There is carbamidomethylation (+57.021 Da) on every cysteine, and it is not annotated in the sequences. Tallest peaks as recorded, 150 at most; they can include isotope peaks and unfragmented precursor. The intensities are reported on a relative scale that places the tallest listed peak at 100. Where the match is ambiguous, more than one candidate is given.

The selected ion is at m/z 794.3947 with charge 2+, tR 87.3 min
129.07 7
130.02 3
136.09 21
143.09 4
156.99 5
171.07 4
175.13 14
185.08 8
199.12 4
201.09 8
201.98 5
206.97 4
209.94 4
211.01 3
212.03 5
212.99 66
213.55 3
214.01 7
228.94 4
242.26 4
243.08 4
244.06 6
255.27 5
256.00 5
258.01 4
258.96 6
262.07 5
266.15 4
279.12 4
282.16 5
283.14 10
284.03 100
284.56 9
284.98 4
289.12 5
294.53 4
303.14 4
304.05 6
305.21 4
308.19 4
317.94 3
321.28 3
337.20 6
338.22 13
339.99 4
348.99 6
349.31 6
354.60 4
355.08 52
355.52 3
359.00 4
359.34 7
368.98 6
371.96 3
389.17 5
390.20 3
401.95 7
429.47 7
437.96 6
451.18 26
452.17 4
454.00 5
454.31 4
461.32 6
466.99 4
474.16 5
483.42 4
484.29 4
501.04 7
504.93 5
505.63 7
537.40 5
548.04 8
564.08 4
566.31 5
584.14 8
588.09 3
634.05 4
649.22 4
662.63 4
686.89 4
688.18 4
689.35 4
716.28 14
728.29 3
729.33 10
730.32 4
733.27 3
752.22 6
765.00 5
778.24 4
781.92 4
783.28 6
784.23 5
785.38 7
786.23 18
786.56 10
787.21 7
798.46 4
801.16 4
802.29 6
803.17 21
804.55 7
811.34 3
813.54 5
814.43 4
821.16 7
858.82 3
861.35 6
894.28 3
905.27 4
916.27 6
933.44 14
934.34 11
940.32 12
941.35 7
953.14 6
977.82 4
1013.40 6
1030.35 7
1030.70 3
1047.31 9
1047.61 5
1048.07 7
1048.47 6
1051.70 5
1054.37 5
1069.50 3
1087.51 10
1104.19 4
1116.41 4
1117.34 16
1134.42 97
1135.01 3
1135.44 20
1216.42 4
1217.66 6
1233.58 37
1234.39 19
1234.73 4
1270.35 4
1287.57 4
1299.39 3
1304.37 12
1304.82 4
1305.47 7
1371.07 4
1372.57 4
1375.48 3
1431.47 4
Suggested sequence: [Formyl]-LAAAVSNFGYDLYR - likely
Ions assigned:
175.13: y1
338.22: y2
451.18: y3
566.31: y4
729.33: y5
786.23: y6
933.44: y7
1047.31: y8
1134.42: y9
1233.58: y10
1304.37: y11
1375.48: y12
212.99: b2
284.03: b3
355.08: b4
454.31: b5
802.29: b8
1116.41: y9-H2O
1117.34: y9-NH3
266.15: b3-H2O
337.20: b4-H2O
185.08: a2
256.00: a3
136.09: immonium Y
452.17: y3 13C
730.32: y5 13C
934.34: y7 13C
1234.39: y10 13C

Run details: Digestion of the proteins employed trypsin. Fragmentation | HCD. Fragment m/z values are accurate only to about 0.5.